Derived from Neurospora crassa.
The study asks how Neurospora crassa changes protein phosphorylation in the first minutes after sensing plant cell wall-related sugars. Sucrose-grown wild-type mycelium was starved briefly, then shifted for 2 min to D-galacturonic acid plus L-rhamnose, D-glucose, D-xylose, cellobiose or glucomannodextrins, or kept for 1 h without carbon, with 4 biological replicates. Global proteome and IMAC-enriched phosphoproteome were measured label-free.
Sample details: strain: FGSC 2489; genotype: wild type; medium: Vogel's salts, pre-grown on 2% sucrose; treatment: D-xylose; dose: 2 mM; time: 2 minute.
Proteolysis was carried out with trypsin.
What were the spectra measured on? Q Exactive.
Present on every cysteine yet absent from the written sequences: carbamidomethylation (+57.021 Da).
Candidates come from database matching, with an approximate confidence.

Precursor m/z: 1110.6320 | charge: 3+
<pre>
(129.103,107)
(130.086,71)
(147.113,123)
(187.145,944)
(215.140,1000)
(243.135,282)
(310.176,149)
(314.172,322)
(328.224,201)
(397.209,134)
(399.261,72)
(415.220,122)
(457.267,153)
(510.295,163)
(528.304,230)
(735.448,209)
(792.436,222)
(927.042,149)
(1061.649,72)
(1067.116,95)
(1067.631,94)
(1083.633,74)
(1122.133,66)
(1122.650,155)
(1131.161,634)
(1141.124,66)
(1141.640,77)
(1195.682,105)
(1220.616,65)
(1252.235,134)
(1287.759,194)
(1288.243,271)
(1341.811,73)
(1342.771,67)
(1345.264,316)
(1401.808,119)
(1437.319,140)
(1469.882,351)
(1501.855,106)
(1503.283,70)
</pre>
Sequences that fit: {"TLLEAIDAIEPPKRPTDKPLRLPLQDVYK": 0.90}
Modifications: none | Share of listed intensity explained: 79% | Bond coverage: 13 of 28 | Protein match: Elongation factor 1-alpha (tef-1, Q01372) | Precursor neutral mass: 3328.874 Da
Peak annotations:
b2 215.140
a2 187.145
y19++ 1131.161
y12 1469.882
internal-LEA 314.172
y23++ 1345.264
internal-LE 243.135
b5 528.304
y12++ 735.448
b3 328.224
y22++ 1287.759
b5-H2O 510.295
y19-NH3++ 1122.650
b4 457.267
y2 310.176
y25++ 1437.319
y21++ 1252.235
y1 147.113
y24++ 1401.808
y1-H2O 129.103
y26++ 1501.855
y20++ 1195.682
y11 1341.811
y1-NH3 130.086